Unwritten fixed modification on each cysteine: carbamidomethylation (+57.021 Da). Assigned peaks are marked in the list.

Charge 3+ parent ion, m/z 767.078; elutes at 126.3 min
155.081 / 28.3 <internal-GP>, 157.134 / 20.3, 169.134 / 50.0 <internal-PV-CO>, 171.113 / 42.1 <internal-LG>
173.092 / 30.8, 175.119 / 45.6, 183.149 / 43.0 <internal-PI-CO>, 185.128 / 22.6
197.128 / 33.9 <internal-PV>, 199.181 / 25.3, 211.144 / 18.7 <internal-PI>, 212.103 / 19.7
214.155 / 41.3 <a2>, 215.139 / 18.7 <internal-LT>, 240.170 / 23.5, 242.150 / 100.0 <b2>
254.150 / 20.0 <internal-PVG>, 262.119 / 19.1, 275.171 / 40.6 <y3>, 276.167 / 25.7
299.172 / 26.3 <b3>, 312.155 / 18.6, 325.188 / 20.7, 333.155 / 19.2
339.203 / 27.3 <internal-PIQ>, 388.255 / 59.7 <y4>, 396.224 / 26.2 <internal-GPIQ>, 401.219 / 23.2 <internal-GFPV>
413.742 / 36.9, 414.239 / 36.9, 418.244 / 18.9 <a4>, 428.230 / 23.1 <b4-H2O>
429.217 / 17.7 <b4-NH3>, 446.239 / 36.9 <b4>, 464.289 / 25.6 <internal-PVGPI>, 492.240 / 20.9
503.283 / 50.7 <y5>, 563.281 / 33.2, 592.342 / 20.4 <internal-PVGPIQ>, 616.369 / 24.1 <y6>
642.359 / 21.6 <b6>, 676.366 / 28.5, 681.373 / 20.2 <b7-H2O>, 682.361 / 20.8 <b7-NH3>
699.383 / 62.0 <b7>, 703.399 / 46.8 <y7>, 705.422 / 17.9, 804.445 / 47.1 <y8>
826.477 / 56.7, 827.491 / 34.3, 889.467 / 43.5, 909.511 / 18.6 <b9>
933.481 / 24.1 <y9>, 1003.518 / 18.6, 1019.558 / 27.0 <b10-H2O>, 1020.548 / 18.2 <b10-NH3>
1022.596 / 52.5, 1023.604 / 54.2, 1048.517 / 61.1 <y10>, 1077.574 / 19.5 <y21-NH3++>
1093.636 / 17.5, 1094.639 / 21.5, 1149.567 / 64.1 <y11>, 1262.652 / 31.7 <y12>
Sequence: QLGFPVGPIQLTDETSIDLGAK
Chance of being right: 0.99
Mods: none
Molecular formula: C103H167N25O34
Monoisotopic mass: 2298.2107 Da
Bonds covered: 16 of 21
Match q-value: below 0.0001
Protein's organism: Ruegeria pomeroyi
Measured neutral mass: 2298.212 Da

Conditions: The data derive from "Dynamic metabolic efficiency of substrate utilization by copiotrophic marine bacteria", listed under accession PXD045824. Organisms in this study: Alteromonas macleodii and Ruegeria pomeroyi DSS-3. Digest: trypsin. The instrument was Orbitrap Fusion.